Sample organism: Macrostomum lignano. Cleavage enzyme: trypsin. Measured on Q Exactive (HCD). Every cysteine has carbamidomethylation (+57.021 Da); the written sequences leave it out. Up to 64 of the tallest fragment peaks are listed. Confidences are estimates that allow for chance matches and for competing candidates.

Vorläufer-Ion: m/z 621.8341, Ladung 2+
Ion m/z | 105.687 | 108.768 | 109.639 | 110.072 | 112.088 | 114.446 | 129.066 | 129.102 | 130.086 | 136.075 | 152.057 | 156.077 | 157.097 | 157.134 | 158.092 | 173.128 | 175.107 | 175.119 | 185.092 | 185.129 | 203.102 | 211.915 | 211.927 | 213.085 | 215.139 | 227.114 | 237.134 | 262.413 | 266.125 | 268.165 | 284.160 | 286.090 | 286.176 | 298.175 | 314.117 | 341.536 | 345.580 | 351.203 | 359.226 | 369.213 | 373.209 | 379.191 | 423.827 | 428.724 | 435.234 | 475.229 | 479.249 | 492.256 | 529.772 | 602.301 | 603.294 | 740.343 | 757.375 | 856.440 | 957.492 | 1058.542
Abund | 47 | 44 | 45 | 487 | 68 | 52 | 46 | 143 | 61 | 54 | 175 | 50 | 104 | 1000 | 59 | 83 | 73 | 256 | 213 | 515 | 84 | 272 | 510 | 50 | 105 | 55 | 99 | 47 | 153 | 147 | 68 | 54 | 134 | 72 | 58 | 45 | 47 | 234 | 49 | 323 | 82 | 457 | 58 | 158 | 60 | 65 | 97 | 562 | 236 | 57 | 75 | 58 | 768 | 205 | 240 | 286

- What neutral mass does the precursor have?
  Multiplying (m/z − 1.00728) by 2 gives a neutral mass of 1241.654 Da.

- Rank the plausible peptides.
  {"ALTTVHQGPYR": "99%"}

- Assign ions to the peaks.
  157.134: a2, 757.375: y6, 492.256: y4, 185.129: b2, 110.072: imm(H), 379.191: y6 2+, 369.213: b4-H2O, 1058.542: y9, 175.119: y1, 957.492: y8, 529.772: y9 2+, 185.092: int TT-H2O, 856.440: y7, 428.724: y7 2+, 266.125: int HQ, 268.165: b3-H2O, 286.176: b3, 215.139: int LT, 237.134: int VH, 479.249: y8 2+, 203.102: int TT, 603.294: y5-NH3, 175.107: int TT-CO, 112.088: imm(R-NH3), 475.229: y4-NH3, 435.234: y3, 158.092: y1-NH3, 740.343: y6-NH3, 136.075: imm(Y)

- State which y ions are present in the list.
  y1, y3, y4, y6, y7, y8 and y9.

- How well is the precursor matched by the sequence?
  The mass error is +1.6 ppm, as the calculated m/z is 621.8331.

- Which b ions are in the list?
  b2 and b3.

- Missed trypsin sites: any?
  Count: 0.